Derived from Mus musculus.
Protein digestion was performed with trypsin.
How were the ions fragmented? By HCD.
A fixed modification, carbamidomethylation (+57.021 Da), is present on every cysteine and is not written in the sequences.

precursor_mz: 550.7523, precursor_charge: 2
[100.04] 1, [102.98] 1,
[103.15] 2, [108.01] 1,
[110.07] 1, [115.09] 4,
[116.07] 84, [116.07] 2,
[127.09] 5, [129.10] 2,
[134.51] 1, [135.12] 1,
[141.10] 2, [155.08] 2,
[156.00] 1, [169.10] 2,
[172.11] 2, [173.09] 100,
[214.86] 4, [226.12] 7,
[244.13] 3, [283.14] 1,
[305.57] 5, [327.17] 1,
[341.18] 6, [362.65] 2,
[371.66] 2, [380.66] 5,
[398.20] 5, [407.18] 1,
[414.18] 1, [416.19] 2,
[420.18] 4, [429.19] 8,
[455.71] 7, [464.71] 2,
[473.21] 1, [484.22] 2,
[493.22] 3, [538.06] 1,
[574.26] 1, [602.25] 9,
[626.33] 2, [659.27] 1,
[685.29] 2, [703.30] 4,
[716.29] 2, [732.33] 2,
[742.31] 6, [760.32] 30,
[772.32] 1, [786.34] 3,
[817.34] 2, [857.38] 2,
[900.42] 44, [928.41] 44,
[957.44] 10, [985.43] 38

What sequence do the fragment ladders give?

The precursor ion at m/z 550.7523 carries charge 2+, so its neutral mass is 1099.490 Da.

With water plus a proton (19.018) as the starting point, the y ladder from the C-terminus reads:
y1 116.07: +97.05 = P
y2 173.09: +57.02 = G
y3 244.13: +71.04 = A
y4 341.18: +97.05 = P
y5 398.20: +57.02 = G
Going from the last y ion to the whole peptide (MH+): 702.30 = a gap (residues unknown)

For the b series, read from the N-terminus and start from a proton (1.007):
b 416.19: +415.18 = a gap (residues unknown)
b 473.21: +57.02 = G
b 602.25: +129.04 = E
b 703.30: +101.05 = T
b 760.32: +57.02 = G
b 857.38: +97.06 = P
b 928.41: +71.03 = A
b 985.43: +57.02 = G
Going from the last b ion to the whole peptide (MH+ minus water): 97.06 = P

Putting the steps together: <gap 415.18>GETGPAGP. This is not a full sequence.

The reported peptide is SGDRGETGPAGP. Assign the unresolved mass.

415.18: SGDR, 415.182 by calculation
Total: 1099.489 Da calculated, 1099.490 Da from the precursor.

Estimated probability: 99%
What each peak is: 116.07 -> y1, 141.10 -> int. PA-CO, 155.08 -> y2-H2O, 169.10 -> int. PA, 173.09 -> y2, 226.12 -> y3-H2O, 244.13 -> y3, 283.14 -> int. GPAG, 327.17 -> int. TGPA, 341.18 -> y4, 371.66 -> b8-H2O(2+), 380.66 -> b8(2+), 398.20 -> y5, 416.19 -> b4, 420.18 -> b9-H2O(2+), 429.19 -> b9(2+), 455.71 -> b10-H2O(2+), 464.71 -> b10(2+), 473.21 -> b5, 484.22 -> b11-H2O(2+), 493.22 -> b11(2+), 574.26 -> a6, 602.25 -> b6, 685.29 -> b7-H2O, 703.30 -> b7, 732.33 -> a8, 742.31 -> b8-H2O, 760.32 -> b8, 857.38 -> b9, 900.42 -> a10, 928.41 -> b10, 957.44 -> a11, 985.43 -> b11